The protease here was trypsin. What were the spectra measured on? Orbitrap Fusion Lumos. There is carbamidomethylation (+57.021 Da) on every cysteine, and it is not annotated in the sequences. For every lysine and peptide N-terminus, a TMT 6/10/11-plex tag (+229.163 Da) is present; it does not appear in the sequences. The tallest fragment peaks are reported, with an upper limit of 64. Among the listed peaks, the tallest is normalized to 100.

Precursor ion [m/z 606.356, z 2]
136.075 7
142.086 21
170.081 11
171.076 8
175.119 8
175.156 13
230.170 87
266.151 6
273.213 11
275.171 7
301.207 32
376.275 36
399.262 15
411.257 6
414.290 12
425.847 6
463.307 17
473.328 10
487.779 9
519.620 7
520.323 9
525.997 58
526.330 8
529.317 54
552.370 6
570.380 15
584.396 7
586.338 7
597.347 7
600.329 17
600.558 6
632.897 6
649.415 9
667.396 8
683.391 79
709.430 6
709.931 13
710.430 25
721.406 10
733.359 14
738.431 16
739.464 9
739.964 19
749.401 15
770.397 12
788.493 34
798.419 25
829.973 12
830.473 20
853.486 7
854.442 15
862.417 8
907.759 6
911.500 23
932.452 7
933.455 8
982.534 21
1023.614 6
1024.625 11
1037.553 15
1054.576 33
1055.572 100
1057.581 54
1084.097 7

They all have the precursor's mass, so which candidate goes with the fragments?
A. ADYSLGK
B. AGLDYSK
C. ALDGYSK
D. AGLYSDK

Option C. The number of matched b and y ions is 3 for A, 6 for B, 10 for C and 4 for D.

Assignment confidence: high, 99%
Fragment ions:
376.28,y1
463.31,y2
683.39,y4
798.42,y5
911.50,y6
301.21,b1
414.29,b2
529.32,b3
586.34,b4
749.40,b5
273.21,a1
721.41,a5
597.35,p-H2O 2+
136.08,immonium Y
230.17,cleaved tag